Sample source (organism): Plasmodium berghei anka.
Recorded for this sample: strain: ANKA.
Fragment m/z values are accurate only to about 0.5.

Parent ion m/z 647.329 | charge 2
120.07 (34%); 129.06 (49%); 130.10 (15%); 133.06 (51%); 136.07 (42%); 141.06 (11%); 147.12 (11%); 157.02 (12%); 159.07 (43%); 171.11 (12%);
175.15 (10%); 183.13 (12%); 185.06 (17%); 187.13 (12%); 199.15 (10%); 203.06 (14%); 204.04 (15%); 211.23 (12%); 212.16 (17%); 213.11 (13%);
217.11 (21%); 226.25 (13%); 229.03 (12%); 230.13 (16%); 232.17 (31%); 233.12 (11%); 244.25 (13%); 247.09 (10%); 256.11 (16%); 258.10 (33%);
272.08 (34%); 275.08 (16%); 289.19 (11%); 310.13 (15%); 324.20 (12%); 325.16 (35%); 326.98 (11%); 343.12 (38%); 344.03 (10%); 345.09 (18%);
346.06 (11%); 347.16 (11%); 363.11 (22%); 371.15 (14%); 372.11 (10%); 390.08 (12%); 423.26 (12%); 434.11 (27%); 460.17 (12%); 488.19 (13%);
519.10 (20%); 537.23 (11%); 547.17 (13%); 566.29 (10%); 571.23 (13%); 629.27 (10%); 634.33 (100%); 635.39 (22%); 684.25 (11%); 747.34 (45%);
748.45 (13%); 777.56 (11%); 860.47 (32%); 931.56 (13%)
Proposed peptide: SDC(cam)AIIPNLYK [99%]
Modifications: carbamidomethylation on C3
Elemental formula: C57H92N14O18S
Calculated mass: 1292.6435 Da
Matched intensity: 39%
Backbone bonds with an ion: 9 of 10
Measured neutral mass: 1292.643 Da
Order taken from the database: S1-D2
Annotated peaks:
y1-H2O: 129.06
immonium Y: 136.07
y1: 147.12
a2: 175.15
b2-H2O: 185.06
b2: 203.06
y2: 310.13
b3-H2O: 345.09
b3: 363.11
y3: 423.26
b4: 434.11
y4: 537.23
b5: 547.17
y5: 634.33
y5 M+1: 635.39
y6: 747.34
y6 M+1: 748.45
y7: 860.47
y8: 931.56